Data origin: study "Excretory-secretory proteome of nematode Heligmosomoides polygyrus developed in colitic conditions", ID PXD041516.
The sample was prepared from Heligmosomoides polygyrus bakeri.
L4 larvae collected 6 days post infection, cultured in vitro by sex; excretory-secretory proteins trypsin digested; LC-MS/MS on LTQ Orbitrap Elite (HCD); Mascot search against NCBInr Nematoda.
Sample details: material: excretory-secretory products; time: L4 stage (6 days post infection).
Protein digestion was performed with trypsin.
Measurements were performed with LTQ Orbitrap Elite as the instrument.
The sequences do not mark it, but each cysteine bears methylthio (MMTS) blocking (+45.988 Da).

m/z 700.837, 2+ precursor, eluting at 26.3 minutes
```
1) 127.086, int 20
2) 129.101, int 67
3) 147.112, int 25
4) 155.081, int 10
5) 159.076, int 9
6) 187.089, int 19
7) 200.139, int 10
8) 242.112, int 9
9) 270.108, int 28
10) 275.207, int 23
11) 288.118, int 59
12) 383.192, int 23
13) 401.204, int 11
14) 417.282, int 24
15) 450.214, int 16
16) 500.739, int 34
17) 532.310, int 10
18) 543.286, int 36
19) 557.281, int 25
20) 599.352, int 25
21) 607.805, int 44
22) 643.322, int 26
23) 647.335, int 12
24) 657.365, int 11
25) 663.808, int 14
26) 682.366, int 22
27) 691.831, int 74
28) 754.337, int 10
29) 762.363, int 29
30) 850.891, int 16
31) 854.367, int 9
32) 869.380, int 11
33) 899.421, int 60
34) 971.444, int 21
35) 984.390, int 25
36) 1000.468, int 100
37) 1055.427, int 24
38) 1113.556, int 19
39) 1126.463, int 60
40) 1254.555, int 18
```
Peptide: DATITHDDDAAKK (99%)
Monoisotopic mass: 1399.6579 Da | Matched intensity: 79% | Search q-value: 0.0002 | Protein: Venom allergen/ancylostoma secreted protein-like 7 isoform 3 (G4XWX6) | Protein positions: 115-127 | Observed mass: 1399.659 Da | Order taken from the database: none
Fragment annotation: 129.101 = y(1)-H2O, 147.112 = y(1), 159.076 = a(2), 200.139 = AK internal, 270.108 = b(3)-H2O, 275.207 = y(2), 288.118 = b(3), 383.192 = b(4)-H2O, 401.204 = b(4), 417.282 = y(4), 450.214 = y(8)^2+, 500.739 = y(9)^2+, 532.310 = y(5), 557.281 = y(10)^2+, 607.805 = y(11)^2+, 643.322 = y(12)^2+, 647.335 = y(6), 691.831 = precursor-H2O^2+, 754.337 = b(7), 762.363 = y(7), 899.421 = y(8), 984.390 = b(9), 1000.468 = y(9), 1055.427 = b(10), 1113.556 = y(10), 1126.463 = b(11), 1254.555 = b(12)